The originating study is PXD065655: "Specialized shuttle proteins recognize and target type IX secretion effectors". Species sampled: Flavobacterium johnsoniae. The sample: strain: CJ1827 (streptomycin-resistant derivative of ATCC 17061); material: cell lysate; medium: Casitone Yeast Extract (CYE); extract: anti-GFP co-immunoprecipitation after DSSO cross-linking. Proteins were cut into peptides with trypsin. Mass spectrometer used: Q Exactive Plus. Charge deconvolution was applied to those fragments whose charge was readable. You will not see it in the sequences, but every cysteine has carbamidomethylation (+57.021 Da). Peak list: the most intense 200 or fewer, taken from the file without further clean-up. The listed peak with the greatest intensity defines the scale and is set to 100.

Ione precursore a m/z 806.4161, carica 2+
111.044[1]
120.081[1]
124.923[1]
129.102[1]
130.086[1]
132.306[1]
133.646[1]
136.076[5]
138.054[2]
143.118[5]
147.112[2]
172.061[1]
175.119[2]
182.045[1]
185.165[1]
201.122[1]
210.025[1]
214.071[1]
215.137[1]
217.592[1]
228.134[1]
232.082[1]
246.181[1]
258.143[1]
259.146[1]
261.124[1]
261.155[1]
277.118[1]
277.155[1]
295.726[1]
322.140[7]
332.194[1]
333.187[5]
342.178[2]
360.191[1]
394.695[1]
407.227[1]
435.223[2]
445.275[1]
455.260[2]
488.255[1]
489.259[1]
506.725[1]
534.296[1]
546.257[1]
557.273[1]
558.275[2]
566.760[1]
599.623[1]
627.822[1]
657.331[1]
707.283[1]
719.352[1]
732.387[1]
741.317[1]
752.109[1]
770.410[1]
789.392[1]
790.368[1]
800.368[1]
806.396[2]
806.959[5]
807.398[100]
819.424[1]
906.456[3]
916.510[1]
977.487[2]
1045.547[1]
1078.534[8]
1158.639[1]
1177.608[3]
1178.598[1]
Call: SAYLVTASSTADLANK [secure]
Modifications: none; Intensity explained: 21%; Backbone bonds with an ion: 11 of 15; From protein: beta-N-acetylhexosaminidase (Fjoh_2039, A5FIA4); Residues: 542-557; Species: Flavobacterium johnsoniae
Annotated peaks: 129.102 is y1-H2O | 130.086 is y1-NH3 | 136.076 is imm Y | 147.112 is y1 | 201.122 is internal-VT | 261.155 is y2 | 277.155 is internal-YL | 322.140 is b3 | 332.194 is y3 | 407.227 is a4 | 435.223 is b4 | 445.275 is y4 | 534.296 is b5 | 732.387 is y7 | 819.424 is y8 | 906.456 is y9 | 977.487 is y10 | 1078.534 is y11 | 1177.608 is y12